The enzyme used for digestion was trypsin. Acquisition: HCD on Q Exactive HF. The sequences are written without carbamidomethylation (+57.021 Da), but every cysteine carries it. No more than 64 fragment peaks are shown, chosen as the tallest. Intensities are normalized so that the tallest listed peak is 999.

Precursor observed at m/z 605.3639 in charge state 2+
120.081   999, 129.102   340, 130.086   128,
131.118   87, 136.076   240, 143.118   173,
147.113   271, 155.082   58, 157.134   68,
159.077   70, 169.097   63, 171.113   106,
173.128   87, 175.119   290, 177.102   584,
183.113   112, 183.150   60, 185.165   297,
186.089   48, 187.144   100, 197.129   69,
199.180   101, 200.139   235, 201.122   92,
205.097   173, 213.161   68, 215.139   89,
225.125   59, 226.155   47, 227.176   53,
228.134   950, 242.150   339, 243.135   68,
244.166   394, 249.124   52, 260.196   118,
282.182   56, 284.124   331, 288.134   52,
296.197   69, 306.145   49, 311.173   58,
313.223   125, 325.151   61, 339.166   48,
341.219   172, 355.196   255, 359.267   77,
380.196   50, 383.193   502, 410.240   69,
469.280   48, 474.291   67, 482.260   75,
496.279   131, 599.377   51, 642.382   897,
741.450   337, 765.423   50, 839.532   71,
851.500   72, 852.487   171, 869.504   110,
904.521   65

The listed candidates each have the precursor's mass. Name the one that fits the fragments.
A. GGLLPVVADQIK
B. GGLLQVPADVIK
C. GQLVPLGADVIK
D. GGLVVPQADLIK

B. Matched b and y ions stand at 5 for A, 10 for B, 5 for C and 3 for D.

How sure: 99%
Assignments:
m/z 129.10: y1-18
m/z 130.09: y1-17
m/z 147.11: y1
m/z 200.14: a3
m/z 228.13: b3
m/z 260.20: y2
m/z 284.12: PAD internal
m/z 313.22: a4
m/z 341.22: b4
m/z 359.27: y3
m/z 383.19: VPAD internal
m/z 469.28: b5
m/z 474.29: y4
m/z 496.28: PADVI internal
m/z 642.38: y6
m/z 741.45: y7
m/z 851.50: y8-18
m/z 852.49: y8-17
m/z 869.50: y8